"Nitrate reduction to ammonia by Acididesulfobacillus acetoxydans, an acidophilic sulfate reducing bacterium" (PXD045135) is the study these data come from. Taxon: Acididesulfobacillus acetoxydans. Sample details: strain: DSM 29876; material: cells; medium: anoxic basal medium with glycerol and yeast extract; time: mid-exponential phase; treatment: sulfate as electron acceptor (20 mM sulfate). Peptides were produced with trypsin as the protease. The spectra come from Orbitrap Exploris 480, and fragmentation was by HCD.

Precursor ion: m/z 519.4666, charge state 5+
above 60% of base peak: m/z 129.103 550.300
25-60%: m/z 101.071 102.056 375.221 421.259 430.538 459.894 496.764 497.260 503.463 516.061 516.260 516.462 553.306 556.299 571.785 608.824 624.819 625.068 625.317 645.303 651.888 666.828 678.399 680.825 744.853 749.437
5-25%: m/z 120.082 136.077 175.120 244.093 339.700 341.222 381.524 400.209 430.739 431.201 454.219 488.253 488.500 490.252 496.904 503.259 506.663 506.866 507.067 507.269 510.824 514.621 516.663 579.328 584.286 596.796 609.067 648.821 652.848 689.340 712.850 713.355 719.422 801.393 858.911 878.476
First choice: PIRPDERDYM[Oxidation]AQINEAKEFVR (very high)
Mods: oxidation on M10
Precursor error: +8.1 ppm
Intensity explained: 63%
Backbone bonds with an ion: 13 of 20
Source protein: Purine nucleoside phosphorylase (DEACI_2543, A0A8S0W8U4)
Location: 2-22
Organism: Acididesulfobacillus acetoxydans
Measured neutral mass: 2592.297 Da
Fragment assignments:
ion	m/z
y1	175.120
y3	421.259
y4	550.300
y5	678.399
y5++	339.700
y6	749.437
y6++	375.221
y7	878.476
y8++	496.764
y9++	553.306
y11++	652.848
b5	579.328
b8++	490.252
b9++	571.785
b9+++	381.524
b10++	645.303
b10+++	430.538
b11++	680.825
b11+++	454.219
b12++	744.853
b12+++	496.904
b13++	801.393
y7-H2O++	430.739
y8-NH3++	488.253
y10-NH3++	608.824
precursor-CH4SO^5	506.663
precursor-NH3^5	516.061
internal NE	244.093
imm(Q)	101.071
imm(E)	102.056
imm(F)	120.082
imm(Y)	136.077
precursor-CH4SO^5 isotope	506.866
precursor-CH4SO^5 2nd isotope	507.067
precursor-CH4SO^5 3rd isotope	507.269
precursor-NH3^5 isotope	516.260
precursor-NH3^5 2nd isotope	516.462
precursor-NH3^5 3rd isotope	516.663